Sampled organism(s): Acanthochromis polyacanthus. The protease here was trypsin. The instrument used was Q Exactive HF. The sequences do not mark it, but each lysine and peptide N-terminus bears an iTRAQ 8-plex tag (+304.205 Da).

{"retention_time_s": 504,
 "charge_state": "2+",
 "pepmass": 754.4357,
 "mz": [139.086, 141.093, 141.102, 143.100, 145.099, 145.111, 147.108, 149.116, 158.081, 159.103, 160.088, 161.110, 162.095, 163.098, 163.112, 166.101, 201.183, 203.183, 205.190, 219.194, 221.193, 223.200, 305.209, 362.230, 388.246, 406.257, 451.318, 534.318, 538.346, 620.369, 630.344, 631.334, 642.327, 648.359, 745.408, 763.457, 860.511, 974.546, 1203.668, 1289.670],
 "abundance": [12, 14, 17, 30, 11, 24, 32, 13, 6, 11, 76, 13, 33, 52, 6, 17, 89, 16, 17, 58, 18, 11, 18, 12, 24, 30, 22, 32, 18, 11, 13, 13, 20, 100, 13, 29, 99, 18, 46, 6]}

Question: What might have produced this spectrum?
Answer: TQNPPQSK (prob. 99%)

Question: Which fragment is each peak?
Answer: 451.318 = y1; 538.346 = y2; 763.457 = y4; 860.511 = y5; 974.546 = y6; 406.257 = b1; 534.318 = b2; 648.359 = b3; 745.408 = b4; 630.344 = b3-18; 631.334 = b3-17; 620.369 = a3; 305.209 = intact tag

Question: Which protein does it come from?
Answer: CUGBP Elav-like family member 2 (A0A3Q1G645), residues 94 to 101; the same sequence is also encoded elsewhere (other genes: 2).

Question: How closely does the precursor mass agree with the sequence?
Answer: The m/z should be 754.4381 in theory, so the error is -3.1 ppm.

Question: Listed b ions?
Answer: b1, b2, b3 and b4.